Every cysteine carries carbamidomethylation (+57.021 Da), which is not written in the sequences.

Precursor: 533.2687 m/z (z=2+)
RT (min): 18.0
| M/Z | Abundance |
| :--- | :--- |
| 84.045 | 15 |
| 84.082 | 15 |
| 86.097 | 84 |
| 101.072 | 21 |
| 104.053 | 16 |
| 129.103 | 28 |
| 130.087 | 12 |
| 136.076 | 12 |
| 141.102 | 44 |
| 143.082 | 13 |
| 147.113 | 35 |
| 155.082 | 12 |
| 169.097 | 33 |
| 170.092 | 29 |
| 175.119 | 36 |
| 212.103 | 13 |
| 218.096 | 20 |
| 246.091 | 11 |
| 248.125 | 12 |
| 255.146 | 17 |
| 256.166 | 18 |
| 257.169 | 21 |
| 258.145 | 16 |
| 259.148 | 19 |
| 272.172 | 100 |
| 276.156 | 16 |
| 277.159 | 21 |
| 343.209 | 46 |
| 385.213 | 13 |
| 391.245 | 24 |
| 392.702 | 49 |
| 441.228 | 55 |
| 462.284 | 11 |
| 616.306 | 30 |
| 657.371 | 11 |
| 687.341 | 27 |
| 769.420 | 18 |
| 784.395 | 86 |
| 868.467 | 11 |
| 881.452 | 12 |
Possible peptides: {"[+42.0106]-AAPPASADAPR": "99%"}
Mods: acetylation on the N-terminus; Monoisotopic mass: 1064.5251 Da; Mass error: -2.1 ppm; Intensity explained: 49%; Bonds covered: 7 of 10; Protein: Uridine-cytidine kinase (UCKL1, A0ABI7WTJ9); Position in protein: 2-12; Species: Felis catus; Measured neutral mass: 1064.523 Da; Order not fixed by the main ion series: A1-A2, S6-D8
Fragment ions: {"internal-AP-CO": 141.10, "internal-AP": 169.10, "y1": 175.12, "y2-NH3": 255.15, "y2": 272.17, "y3": 343.21, "y8++": 392.70, "y9++": 441.23, "y6": 616.31, "y7": 687.34, "y8": 784.40, "y9": 881.45}

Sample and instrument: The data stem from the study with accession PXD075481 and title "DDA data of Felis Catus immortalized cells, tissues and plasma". The origin of the sample is Felis catus. Experimental condition: material: brain tissue; health: healthy. Protease used: trypsin. Instrument: Q Exactive HF (fragmentation by HCD).